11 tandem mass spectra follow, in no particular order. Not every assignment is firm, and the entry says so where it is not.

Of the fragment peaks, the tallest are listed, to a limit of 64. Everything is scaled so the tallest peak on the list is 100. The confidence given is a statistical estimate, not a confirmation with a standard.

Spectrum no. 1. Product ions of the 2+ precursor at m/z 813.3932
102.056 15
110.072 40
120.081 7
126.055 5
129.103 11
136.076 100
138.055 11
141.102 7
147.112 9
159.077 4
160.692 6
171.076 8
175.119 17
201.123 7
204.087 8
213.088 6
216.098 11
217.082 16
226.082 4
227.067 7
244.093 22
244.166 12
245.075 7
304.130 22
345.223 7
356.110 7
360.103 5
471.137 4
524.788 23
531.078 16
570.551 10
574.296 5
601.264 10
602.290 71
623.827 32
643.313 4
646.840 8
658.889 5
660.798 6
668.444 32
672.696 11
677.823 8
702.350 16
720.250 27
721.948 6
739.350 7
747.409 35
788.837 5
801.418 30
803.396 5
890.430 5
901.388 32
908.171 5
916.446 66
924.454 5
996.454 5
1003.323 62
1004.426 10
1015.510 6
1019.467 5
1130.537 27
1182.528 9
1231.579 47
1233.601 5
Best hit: GTYATDVDVQNDVAR with an M+2 precursor [90%]
Precursor neutral mass: 1624.772 Da (M+2 peak)
Fragment matches: 136.076 = imm. Y | 159.077 = b(2) | 175.119 = y(1) | 304.130 = b(3)-H2O | 345.223 = y(3) | 574.296 = y(5) | 702.350 = y(6) | 801.418 = y(7) | 916.446 = y(8) | 1015.510 = y(9) | 1130.537 = y(10) | 1231.579 = y(11)

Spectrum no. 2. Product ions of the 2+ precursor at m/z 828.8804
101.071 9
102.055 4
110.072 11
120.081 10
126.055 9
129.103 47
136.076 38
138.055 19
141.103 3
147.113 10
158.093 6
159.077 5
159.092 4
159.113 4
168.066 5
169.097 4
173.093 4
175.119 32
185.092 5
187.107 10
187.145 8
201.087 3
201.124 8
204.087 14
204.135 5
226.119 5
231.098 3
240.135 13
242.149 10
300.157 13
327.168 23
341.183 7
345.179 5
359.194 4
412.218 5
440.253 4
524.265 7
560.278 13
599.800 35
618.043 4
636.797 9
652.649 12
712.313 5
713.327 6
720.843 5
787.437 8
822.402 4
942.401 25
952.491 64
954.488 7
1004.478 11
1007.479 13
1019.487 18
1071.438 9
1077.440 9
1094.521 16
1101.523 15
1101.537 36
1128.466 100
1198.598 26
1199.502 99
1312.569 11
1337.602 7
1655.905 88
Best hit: VSGTIAGETESC[+57.0215]E[+14.0157]FR [85%] or other [15%]
Precursor neutral mass: 1655.746 Da
Fragment matches: 102.055 = imm. E | 120.081 = imm. F | 158.093 = y(1)-NH3 | 159.113 = a(2) | 169.097 = b(2)-H2O | 175.119 = y(1) | 187.107 = b(2) | 226.119 = b(3)-H2O | 242.149 = int IAG | 327.168 = b(4)-H2O | 345.179 = b(4) | 359.194 = int SGTI | 440.253 = b(5)-H2O | 712.313 = y(5) | 942.401 = y(7) | 1071.438 = y(8) | 1128.466 = y(9) | 1199.502 = y(10) | 1312.569 = y(11)

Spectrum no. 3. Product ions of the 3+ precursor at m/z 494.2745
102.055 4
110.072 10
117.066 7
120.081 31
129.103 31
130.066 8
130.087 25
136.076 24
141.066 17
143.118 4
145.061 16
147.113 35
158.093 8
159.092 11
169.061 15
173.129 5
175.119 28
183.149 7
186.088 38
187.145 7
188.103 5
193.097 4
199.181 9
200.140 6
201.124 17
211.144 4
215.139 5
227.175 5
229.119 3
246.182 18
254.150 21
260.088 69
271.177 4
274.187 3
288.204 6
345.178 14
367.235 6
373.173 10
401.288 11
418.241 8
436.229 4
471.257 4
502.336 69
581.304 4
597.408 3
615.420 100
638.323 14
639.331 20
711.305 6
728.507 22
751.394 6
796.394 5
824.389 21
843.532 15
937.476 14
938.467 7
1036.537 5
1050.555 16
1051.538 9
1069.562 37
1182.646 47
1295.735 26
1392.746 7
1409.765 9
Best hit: ANILQH[+57.0215]MAWLVK [50%] or ANILQHM[+57.0215]AWLVK [20%] or other [30%]
Precursor neutral mass: 1479.802 Da
Fragment matches (top candidate): 110.072 = imm. H | 129.103 = y(1)-H2O | 130.087 = y(1)-NH3 | 147.113 = y(1) | 158.093 = a(2) | 159.092 = imm. W | 169.061 = b(2)-NH3 | 186.088 = b(2) | 246.182 = y(2) | 271.177 = a(3) | 436.229 = int LQH[+57.0215] | 471.257 = y(7)(2+) | 1069.562 = y(8) | 1182.646 = y(9) | 1295.735 = y(10) | 1392.746 = y(11)-NH3 | 1409.765 = y(11)

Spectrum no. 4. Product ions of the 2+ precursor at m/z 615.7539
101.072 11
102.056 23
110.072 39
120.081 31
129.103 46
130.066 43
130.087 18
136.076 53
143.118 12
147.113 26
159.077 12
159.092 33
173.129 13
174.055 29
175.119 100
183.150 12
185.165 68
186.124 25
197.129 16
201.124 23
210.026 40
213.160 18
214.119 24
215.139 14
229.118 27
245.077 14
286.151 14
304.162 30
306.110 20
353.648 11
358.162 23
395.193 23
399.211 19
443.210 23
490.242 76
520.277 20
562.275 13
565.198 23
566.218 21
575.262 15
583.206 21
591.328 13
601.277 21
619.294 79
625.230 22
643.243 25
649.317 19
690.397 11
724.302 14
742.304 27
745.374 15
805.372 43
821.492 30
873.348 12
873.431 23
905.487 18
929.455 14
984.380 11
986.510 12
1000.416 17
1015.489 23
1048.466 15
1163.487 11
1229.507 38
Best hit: no peptide assigned
Precursor neutral mass: 1229.493 Da

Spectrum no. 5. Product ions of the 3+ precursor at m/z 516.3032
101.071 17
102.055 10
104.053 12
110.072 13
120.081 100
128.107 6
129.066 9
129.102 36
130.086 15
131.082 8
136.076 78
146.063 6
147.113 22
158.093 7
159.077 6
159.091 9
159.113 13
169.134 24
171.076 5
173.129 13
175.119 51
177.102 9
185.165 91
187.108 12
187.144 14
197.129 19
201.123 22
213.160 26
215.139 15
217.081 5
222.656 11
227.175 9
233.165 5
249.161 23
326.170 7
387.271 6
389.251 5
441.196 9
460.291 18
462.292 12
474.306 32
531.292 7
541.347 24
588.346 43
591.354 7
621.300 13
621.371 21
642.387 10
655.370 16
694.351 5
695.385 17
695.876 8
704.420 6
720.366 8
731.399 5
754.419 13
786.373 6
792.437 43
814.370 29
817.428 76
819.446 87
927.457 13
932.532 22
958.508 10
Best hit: KGEVQLVGFGAALTR with an M+1 precursor [85%] or other [15%]
Precursor neutral mass: 1545.888 Da (M+1 peak)
Fragment matches: 101.071 = imm. Q | 102.055 = imm. E | 120.081 = imm. F | 158.093 = y(1)-NH3 | 175.119 = y(1) | 389.251 = y(3) | 460.291 = y(4) | 588.346 = y(6) | 792.437 = y(8)

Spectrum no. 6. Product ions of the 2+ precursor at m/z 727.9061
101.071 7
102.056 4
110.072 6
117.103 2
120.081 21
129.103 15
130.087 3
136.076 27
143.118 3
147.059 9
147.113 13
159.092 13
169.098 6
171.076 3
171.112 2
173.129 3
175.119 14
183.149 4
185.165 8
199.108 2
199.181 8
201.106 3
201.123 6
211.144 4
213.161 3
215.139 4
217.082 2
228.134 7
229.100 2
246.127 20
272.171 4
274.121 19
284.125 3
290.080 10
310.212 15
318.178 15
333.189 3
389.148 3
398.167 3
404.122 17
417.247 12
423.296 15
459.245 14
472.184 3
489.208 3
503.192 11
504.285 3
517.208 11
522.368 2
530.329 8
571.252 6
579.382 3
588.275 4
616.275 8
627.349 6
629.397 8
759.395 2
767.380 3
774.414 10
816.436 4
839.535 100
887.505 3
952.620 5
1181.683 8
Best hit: VC[+71.0371]DNIPIVLVGNK [70%] or other [30%]
Precursor neutral mass: 1453.798 Da
Fragment matches: 129.103 = y(1)-H2O | 130.087 = y(1)-NH3 | 147.113 = y(1) | 183.149 = int IP-CO | 185.165 = int IV-CO | 211.144 = int IP | 213.161 = int IV | 228.134 = int NI | 246.127 = a(2) | 274.121 = b(2) | 290.080 = int C[+71.0371]D | 310.212 = int PIV | 318.178 = y(3) | 389.148 = b(3) | 404.122 = int C[+71.0371]DN | 417.247 = y(4) | 423.296 = int IPIV | 503.192 = b(4) | 517.208 = int C[+71.0371]DNI | 522.368 = int PIVLV | 530.329 = y(5) | 579.382 = int PIVLVG | 616.275 = b(5) | 629.397 = y(6) | 839.535 = y(8) | 952.620 = y(9) | 1181.683 = y(11)

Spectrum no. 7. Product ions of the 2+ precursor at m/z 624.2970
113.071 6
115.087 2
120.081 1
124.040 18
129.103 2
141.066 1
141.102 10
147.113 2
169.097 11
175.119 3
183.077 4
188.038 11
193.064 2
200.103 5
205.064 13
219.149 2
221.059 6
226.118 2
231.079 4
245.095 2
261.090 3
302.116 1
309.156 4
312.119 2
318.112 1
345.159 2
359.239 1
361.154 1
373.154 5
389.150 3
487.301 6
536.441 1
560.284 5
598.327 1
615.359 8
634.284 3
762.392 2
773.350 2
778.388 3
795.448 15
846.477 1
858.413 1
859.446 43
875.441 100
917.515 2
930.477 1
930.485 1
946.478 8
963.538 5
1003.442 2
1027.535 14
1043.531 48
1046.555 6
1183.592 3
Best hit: GM[+31.9898]PAPM[+15.9949]QGAALR [85%] or other [15%]
Precursor neutral mass: 1246.579 Da
Fragment matches: 175.119 = y(1) | 193.064 = a(2) | 200.103 = int GAA | 221.059 = b(2) | 318.112 = b(3) | 359.239 = y(3) | 361.154 = a(4) | 373.154 = int PM[+15.9949]Q | 389.150 = b(4) | 487.301 = y(5) | 598.327 = y(6)-NH3 | 615.359 = y(6) | 762.392 = y(7) | 795.448 = y(8)-CH4SO | 859.446 = y(8) | 930.485 = y(9) | 963.538 = y(10)-CH4SO | 1027.535 = y(10)

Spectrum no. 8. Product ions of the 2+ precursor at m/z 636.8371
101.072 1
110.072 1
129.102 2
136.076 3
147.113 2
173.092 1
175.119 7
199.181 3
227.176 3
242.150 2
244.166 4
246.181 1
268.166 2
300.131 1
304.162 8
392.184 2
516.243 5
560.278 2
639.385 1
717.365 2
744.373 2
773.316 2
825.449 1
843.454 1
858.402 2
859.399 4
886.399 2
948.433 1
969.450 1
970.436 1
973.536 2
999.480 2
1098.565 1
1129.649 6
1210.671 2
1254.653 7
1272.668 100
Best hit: [+27.9949]-DRGSNSQLLVR [30%] or other [70%]
Precursor neutral mass: 1271.660 Da
Fragment matches: 101.072 = imm. Q | 175.119 = y(1) | 300.131 = b(2) | 773.316 = b(7) | 858.402 = a(8) | 886.399 = b(8) | 973.536 = y(9) | 999.480 = b(9) | 1098.565 = b(10) | 1129.649 = y(10) | 1272.668 = precursor

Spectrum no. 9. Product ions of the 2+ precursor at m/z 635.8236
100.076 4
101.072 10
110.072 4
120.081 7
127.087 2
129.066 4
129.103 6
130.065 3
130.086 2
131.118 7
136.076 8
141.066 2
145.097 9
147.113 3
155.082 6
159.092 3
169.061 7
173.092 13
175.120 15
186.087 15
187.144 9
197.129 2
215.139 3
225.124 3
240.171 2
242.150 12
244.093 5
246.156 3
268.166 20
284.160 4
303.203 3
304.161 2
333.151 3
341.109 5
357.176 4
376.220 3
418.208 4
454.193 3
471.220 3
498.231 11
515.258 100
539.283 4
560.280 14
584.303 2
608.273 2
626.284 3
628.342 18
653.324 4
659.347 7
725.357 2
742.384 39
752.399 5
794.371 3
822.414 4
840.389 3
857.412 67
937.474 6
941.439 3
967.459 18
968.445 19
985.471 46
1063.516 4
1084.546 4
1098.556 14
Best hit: ATLQN[+0.9840]NLPNER [99%]
Precursor neutral mass: 1269.633 Da
Fragment matches: 101.072 = imm. Q | 145.097 = a(2) | 155.082 = b(2)-H2O | 173.092 = b(2) | 175.120 = y(1) | 187.144 = int TL-CO | 197.129 = int TL-H2O | 215.139 = int TL | 242.150 = int LQ | 244.093 = int QN[+0.9840] | 268.166 = b(3)-H2O | 304.161 = y(2) | 357.176 = int LQN[+0.9840] | 418.208 = y(3) | 471.220 = int LQN[+0.9840]N | 498.231 = y(4)-NH3 | 515.258 = y(4) | 626.284 = b(6)-NH3 | 628.342 = y(5) | 725.357 = y(6)-NH3 | 742.384 = y(6) | 840.389 = y(7)-NH3 | 857.412 = y(7) | 967.459 = y(8)-H2O | 968.445 = y(8)-NH3 | 985.471 = y(8) | 1098.556 = y(9)

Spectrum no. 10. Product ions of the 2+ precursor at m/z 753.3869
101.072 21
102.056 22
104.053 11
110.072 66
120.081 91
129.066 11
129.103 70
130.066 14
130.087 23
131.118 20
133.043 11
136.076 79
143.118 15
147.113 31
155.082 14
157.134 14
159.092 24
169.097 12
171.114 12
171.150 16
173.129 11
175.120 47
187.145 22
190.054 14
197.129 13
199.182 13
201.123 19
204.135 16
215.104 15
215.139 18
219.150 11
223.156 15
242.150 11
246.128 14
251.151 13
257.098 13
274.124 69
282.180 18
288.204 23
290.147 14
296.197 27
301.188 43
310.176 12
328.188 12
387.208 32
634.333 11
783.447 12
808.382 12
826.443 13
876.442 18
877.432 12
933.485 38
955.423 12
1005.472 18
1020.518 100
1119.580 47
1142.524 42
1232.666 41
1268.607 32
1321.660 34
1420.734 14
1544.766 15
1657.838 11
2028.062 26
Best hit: LC[+57.0215]LVSGEIIQMSR [90%]
Precursor neutral mass: 1504.759 Da
Fragment matches: 101.072 = imm. Q | 102.056 = imm. E | 104.053 = imm. M | 133.043 = imm. C(cam) | 175.120 = y(1) | 246.128 = a(2) | 274.124 = b(2) | 387.208 = b(3) | 634.333 = y(5) | 933.485 = y(8) | 1020.518 = y(9) | 1119.580 = y(10) | 1232.666 = y(11)

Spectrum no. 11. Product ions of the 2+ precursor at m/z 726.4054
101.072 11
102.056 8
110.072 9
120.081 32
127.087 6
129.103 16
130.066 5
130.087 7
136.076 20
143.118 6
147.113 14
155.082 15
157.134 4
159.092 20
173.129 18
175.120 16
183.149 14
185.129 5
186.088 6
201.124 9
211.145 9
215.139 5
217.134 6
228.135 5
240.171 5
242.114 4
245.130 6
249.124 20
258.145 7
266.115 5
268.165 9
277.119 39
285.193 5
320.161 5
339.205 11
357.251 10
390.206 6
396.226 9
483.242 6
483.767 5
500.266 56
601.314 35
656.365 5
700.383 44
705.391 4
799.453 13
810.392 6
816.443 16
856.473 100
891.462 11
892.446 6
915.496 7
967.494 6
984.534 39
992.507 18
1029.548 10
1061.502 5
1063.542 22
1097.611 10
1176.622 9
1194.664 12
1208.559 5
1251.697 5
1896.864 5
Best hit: unassigned
Precursor neutral mass: 1450.796 Da

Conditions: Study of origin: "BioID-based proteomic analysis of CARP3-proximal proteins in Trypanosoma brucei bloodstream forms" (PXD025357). The sample derives from Trypanosoma brucei. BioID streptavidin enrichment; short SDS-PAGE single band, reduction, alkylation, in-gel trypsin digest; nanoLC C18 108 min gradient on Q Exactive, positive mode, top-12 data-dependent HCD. The digesting enzyme was trypsin. The experiment used Q Exactive as its mass spectrometer. Peaks come from MaxQuant's processed lists, in which most multiply charged fragments are given as 1+.